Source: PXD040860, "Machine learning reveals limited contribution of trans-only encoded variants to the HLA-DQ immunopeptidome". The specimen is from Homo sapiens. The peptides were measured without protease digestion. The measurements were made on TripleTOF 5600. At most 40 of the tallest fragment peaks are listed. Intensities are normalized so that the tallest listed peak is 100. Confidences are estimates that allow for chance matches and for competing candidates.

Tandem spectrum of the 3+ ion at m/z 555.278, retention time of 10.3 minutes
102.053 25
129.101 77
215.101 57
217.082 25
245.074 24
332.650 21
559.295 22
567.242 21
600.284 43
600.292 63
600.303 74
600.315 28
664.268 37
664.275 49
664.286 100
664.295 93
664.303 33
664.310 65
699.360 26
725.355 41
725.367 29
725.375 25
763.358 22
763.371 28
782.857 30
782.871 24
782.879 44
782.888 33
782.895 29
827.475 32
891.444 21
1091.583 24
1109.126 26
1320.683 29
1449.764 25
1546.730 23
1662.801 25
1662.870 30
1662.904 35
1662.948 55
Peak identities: 567.242 is y4; 664.295 is y5; 332.650 is y5²⁺; 763.358 is y6; 1091.583 is y9; 1320.683 is y11; 725.367 is y12²⁺; 782.879 is y13²⁺; 215.101 is b2; 600.292 is y5-CH4SO; 699.360 is y6-CH4SO; 1546.730 is y13-H2O; 102.053 is imm. E
Best hit: VDEQTTVKVPMM[+15.9949]NR
How sure: toss-up
Not ruled out: VDEQTTVKVPM[+15.9949]MNR, long shot
Source protein: Alpha-1-antiproteinase (SERPINA1, P34955) | Taxon: Bos taurus | Neutral mass: 1662.812 Da